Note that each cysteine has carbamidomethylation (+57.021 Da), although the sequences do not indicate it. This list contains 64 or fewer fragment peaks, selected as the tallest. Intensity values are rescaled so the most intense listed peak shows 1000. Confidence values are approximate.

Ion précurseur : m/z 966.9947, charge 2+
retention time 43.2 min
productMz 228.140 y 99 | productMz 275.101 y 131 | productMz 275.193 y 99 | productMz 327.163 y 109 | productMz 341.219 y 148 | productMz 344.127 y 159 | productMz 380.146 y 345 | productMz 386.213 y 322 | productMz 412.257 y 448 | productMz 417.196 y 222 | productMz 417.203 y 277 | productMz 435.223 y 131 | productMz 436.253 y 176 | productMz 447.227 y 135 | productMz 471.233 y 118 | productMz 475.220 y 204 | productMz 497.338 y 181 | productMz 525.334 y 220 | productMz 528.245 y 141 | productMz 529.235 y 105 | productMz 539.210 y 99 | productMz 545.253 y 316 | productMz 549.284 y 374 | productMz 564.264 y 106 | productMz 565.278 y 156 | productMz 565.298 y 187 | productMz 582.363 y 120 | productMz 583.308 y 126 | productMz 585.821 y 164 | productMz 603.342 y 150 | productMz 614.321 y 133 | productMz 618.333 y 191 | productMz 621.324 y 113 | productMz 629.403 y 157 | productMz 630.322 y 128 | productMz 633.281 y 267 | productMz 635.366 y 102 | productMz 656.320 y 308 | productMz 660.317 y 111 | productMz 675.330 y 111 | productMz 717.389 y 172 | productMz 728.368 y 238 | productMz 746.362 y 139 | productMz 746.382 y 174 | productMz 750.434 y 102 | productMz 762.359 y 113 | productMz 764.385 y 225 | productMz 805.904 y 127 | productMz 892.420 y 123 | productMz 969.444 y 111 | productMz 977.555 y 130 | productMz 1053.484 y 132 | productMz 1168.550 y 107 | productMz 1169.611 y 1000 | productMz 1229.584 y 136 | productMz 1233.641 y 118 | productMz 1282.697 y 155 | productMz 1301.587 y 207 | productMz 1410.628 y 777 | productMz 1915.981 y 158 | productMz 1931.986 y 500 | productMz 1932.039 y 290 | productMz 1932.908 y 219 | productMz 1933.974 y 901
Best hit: EYSIASLPDDGGVELIVR [0.90]
Modified residues: none; Formula: C85H137N21O30; Bond coverage: 5 of 17; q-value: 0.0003; From protein: NADPH--hemoprotein reductase (CCNA_03159, A0A0H3CBK6); Position in protein: 309-326
Peak annotations: b2-H2O+ at 275.101; b3+ at 380.146; int(YSIA) at 435.223; b4-H2O+ at 475.220; b5+ at 564.264; y5+ at 629.403; b6-H2O+ at 633.281; b7-H2O+ at 746.362; b7+ at 764.385; y11+ at 1169.611; y12+ at 1282.697
Probable second peptide in the scan: LNLAIGANNLFDEYPNR/2 at m/z 967.49, with b3+ at 341.219; y3+ at 386.213; b4+ at 412.257; b6+ at 582.363

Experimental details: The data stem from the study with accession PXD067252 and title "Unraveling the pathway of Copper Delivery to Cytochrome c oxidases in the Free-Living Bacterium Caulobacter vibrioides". The analysed material came from Caulobacter vibrioides NA1000. Experimental condition: strain: NA1000; material: whole cells. Proteins were proteolysed with trypsin. The mass spectrometer was timsTOF Pro.